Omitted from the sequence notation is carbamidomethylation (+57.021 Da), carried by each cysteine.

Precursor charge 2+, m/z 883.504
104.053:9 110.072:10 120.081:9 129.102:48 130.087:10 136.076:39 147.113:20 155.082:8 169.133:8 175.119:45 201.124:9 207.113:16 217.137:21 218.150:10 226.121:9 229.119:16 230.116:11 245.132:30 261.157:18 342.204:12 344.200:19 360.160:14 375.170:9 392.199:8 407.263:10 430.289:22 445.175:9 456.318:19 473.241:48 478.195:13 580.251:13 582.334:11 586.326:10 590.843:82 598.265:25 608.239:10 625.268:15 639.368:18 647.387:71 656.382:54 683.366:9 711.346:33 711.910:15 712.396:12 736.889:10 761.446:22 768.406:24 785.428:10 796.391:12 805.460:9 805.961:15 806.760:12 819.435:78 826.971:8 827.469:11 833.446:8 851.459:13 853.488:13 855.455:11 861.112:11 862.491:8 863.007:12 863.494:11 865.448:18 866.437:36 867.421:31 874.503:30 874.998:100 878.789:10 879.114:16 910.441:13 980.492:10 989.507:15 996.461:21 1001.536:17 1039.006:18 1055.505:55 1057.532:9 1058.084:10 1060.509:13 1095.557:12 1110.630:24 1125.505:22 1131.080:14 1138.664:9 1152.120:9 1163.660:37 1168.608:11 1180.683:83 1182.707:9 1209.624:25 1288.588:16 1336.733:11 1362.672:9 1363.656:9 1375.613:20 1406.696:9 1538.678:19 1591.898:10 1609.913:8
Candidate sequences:
* IMVELPGIKEPERVR	0.99
Chemical formula: C78H136N22O22S | Backbone bonds with an ion: 11 of 14 | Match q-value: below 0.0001 | Precursor neutral mass: 1764.993 Da | Order not shown by the fragments: G7-I8, P11-E12, R13-V14
Identified fragments:
mz,ion
175.119,y1
430.289,y3
656.382,y5
785.428,y6
1180.683,y10
590.843,y10(2+)
647.387,y11(2+)
711.910,y12(2+)
761.446,y13(2+)
826.971,y14(2+)
245.132,b2
344.200,b3
473.241,b4
586.326,b5
683.366,b6
853.488,b8
1110.630,b10
1336.733,b12
1591.898,b14
639.368,y5-17
768.406,y6-17
1163.660,y10-17
582.334,y10-17(2+)
217.137,a2
874.503,precursor-18(2+)
874.998,precursor-17(2+)
155.082,int PG
201.124,int VE-28
229.119,int VE
342.204,int VEL
360.160,int MVE
104.053,imm(M)
827.469,y14(2+) M+1

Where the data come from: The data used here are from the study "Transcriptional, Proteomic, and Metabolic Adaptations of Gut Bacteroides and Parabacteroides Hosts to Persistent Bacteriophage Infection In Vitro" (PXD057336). Protease for the digest: trypsin. Which instrument and fragmentation? Orbitrap Exploris 480 and HCD.